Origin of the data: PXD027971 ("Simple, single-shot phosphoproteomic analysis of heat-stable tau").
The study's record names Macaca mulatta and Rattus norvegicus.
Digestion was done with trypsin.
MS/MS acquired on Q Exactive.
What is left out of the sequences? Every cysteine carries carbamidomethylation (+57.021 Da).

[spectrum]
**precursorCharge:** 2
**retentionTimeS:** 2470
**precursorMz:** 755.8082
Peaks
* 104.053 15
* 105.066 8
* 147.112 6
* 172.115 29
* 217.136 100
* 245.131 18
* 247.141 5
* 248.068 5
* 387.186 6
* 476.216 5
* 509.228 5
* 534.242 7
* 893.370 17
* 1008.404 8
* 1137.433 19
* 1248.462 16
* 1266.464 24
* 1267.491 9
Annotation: y1 +K (147.112), y4 +EEE (534.242), y7 +TEE (893.370), y8 +D (1008.404), y9 +E (1137.433), y10 +E (1266.464), b2 +MI (245.131), y3-H2O (387.186), y10-H2O (1248.462), a2 (217.136), Imm-M (104.053)
Interpretation: MIEEDTEEEEEK - 99%
Modified residues: none | Molecular formula: C60H95N13O30S | Calculated monoisotopic mass: 1509.6028 Da | Explained intensity: 78% | Cleavages seen: 6 of 11 | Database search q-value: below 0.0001 | Observed mass: 1509.602 Da | Stretches of unproven order: M1-I2, T6-E8